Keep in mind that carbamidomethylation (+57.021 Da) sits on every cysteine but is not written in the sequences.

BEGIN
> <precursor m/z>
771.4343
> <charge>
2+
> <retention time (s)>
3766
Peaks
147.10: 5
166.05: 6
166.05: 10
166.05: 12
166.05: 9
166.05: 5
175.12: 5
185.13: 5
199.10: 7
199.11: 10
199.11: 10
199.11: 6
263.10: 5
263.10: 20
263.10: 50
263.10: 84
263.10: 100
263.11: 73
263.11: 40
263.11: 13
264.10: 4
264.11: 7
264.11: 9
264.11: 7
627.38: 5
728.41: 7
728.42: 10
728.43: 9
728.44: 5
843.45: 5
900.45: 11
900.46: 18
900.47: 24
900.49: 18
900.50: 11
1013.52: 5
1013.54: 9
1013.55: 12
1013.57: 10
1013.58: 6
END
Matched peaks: y(1) +R = 175.12; b(7) = 900.47; b(8) +L = 1013.55
Hits:
1. IEERNEELLKLR - probable, 90%
Mods: none; Formula: C66H116N20O22; Calculated mass: 1540.8573 Da; Explained intensity: 6%; Cleavages seen: 3 of 11; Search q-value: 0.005; Protein match: Cilia- and flagella-associated protein 184 (CFAP184, Q2M329); Position in protein: 422-433; Taxon: Homo sapiens; Measured neutral mass: 1540.854 Da; Order not shown by the fragments: I1-E7, L9-L11

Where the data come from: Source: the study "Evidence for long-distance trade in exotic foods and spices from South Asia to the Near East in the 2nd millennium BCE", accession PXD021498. The material is from Homo sapiens. Conditions of this sample: material: dental calculus; extract: EDTA decalcification, FASP digest. Proteins were digested with trypsin. The data come from Q Exactive. Expect fragment mass errors of up to 0.5 m/z.